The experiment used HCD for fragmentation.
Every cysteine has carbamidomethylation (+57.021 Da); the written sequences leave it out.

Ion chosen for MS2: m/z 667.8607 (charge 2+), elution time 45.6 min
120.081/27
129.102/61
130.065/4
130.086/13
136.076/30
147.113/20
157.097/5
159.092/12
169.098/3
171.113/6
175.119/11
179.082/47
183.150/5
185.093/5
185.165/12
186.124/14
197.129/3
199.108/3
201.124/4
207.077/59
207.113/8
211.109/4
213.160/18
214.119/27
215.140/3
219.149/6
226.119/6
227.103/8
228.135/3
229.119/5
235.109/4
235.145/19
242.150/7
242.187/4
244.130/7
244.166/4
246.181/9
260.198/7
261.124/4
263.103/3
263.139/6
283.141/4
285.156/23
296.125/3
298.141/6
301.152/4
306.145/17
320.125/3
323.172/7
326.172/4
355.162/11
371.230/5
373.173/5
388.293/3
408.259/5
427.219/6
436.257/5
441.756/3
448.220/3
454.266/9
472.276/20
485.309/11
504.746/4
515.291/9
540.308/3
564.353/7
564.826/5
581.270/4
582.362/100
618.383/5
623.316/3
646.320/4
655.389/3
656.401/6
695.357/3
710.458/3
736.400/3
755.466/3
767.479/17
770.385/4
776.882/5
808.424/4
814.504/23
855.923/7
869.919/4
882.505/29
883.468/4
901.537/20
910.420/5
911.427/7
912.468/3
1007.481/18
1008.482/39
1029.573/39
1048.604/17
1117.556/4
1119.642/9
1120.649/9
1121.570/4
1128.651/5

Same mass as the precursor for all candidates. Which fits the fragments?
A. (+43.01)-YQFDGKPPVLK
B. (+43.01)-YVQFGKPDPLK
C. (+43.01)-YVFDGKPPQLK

C, peptide (+43.01)-YVFDGKPPQLK. b and y ion matches: 5 for A, 10 for B and 14 for C.

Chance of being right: 0.99
Annotated peaks:
120.08 Imm-F
129.10 y1-H2O
130.09 y1-NH3
136.08 Imm-Y
147.11 y1
179.08 a1
186.12 GK internal
207.08 b1
226.12 PQ internal
235.11 FD-CO internal
242.15 QL internal
242.19 y2-H2O
260.20 y2
263.10 FD internal
301.15 DGK internal
306.15 b2
320.13 FDG internal
323.17 PPQ internal
371.23 y3-NH3
436.26 PPQL internal
441.76 y8 2+
448.22 FDGK internal
485.31 y4
515.29 y9 2+
564.83 y10 2+
582.36 y5
710.46 y6
767.48 y7
882.51 y8
1029.57 y9
1128.65 y10